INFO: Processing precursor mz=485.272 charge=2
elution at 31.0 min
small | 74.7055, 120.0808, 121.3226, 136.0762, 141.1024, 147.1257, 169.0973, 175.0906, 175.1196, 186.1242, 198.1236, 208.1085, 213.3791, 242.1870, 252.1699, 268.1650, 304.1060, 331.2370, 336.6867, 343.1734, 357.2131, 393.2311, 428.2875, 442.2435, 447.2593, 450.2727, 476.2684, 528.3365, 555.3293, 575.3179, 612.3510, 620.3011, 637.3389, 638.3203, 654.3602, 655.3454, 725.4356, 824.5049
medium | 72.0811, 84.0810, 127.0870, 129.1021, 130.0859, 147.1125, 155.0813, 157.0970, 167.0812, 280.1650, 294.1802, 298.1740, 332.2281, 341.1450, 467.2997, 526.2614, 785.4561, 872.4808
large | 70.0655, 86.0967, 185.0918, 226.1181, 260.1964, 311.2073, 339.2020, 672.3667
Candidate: PSLPQDGKK
P(correct): 0.99
Could also be: none found
PTMs: none
Matched intensity: 71%
Cleavages seen: 7 of 8
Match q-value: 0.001
Measured neutral mass: 968.529 Da
Cleavage: one end was not made by the enzyme
Residues the ladder does not order: G7-K8
Labelled peaks: immonium P = 70.0655 | int. PQ = 226.1181 | y6 = 672.3667 | immonium L/I = 86.0967 | b2 = 185.0918 | int. LPQ = 339.2020 | b2-H2O = 167.0812 | y1 = 147.1125 | y1-H2O = 129.1021 | b3-H2O = 280.1650 | a2 = 157.0970 | int. PQDGK = 526.2614 | y8 = 872.4808 | y7 = 785.4561 | immonium K-NH3 = 84.0810 | y3 = 332.2281 | y1-NH3 = 130.0859 | int. PQD = 341.1450 | b3 = 298.1740 | y6++ = 336.6867 | y6-H2O = 654.3602 | y4 = 447.2593 | int. GK = 186.1242 | b6 = 638.3203 | int. PQ-CO = 198.1236 | y5 = 575.3179 | precursor-H2O++ = 476.2684 | b6-H2O = 620.3011 | y7++ = 393.2311 | y6-NH3 = 655.3454

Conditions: Sample organism: Maribacter sp. MAR_2009_72. Conditions of this sample: strain: MAR_2009_72 (DSM 29384); material: cells; medium: HaHa_100V with 0.3 g/L casamino acids; treatment: galactose; dose: 2 g/L; time: harvest at OD600 0.25. For digestion, trypsin was used. Spectra from Q Exactive HF, fragmentation method HCD.